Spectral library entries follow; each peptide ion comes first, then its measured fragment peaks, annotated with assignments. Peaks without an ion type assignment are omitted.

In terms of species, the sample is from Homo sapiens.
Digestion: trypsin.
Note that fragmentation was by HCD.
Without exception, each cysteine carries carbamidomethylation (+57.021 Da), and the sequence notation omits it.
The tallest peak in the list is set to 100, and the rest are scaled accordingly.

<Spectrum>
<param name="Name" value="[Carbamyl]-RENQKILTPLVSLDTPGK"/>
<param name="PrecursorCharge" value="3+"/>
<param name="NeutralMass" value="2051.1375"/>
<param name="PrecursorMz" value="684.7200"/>
<m_z>129.1026 147.1135 186.1240 204.1345 301.1871 310.2131 402.2345 630.3522 699.3552 717.3798 795.4089 812.4395 816.4473 925.5242 929.5281 1008.5706 1009.5506 1026.5787 1127.6410</m_z>
<height>40 23 6 7 43 8 22 7 38 35 8 41 27 18 23 8 7 100 6</height>
<label>"y(1)-H2O" "y(1)" "y(2)-H2O" "y(2)" "y(3)" "int PLV" "y(4)" "y(6)" "b(5)" "y(7)" "b(6)-NH3" "b(6)" "y(8)" "b(7)" "y(9)" "b(8)-H2O" "b(8)-NH3" "b(8)" "y(11)"</label>
</Spectrum>
Confidence: 95%
Also possible: RENQK[Carbamyl]ILTPLVSLDTPGK (prob. 5%)